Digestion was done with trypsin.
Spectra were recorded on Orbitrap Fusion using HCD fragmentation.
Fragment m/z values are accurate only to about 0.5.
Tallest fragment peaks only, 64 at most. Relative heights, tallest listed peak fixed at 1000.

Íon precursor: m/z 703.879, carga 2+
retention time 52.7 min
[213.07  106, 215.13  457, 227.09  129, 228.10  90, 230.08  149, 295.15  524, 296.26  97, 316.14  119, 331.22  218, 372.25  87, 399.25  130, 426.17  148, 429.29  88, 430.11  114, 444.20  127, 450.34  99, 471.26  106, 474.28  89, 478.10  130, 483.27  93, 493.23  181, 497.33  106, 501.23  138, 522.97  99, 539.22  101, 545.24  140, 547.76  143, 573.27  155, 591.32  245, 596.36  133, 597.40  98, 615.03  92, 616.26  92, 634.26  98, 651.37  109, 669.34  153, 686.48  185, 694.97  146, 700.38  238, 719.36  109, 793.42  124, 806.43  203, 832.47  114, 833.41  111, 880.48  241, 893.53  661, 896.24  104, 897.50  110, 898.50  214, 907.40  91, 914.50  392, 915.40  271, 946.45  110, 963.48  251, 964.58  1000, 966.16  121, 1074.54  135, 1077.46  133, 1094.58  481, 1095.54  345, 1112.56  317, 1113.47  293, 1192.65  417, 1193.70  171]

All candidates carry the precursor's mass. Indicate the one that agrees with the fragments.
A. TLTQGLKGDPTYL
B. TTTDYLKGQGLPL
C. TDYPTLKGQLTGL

Candidate A. Matches (b and y ions) = 12 for A, 3 for B and 0 for C.

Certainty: near certain, 99%
Ions assigned: y2 (295.15) | y4 (493.23) | y7 (793.42) | y9 (963.48) | y11 (1192.65) | b2 (215.13) | b3 (316.14) | b4 (444.20) | b5 (501.23) | b9 (914.50) | b11 (1112.56) | y9-NH3 (946.45) | y10-NH3 (1074.54) | b4-H2O (426.17) | b5-H2O (483.27) | b6-H2O (596.36) | b9-NH3 (897.50) | b11-H2O (1094.58) | parent-H2O²⁺ (694.97) | b9+i (915.40) | b11-H2O+i (1095.54) | y11+i (1193.70)